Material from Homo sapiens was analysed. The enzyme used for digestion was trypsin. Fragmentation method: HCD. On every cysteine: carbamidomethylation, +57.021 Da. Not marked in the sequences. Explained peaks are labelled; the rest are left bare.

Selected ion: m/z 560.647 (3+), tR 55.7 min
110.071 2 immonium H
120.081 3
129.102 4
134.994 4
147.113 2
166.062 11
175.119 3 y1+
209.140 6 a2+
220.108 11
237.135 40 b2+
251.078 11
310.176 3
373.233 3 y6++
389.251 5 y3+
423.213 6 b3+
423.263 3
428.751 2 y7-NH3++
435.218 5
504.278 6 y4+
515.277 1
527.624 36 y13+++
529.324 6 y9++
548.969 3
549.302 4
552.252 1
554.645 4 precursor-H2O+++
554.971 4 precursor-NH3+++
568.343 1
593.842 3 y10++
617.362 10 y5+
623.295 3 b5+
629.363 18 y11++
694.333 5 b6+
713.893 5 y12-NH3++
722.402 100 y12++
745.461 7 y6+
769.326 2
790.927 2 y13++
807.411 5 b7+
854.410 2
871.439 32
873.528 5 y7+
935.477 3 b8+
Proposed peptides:
1) VHWAEALQKLDTIR, probability 99%
Modified residues: none
Intensity explained: 74%
Bond coverage: 12 of 13
Protein: B box and SPRY domain-containing protein (BSPRY, Q5W0U4)
Order not fixed by the main ion series: T12-I13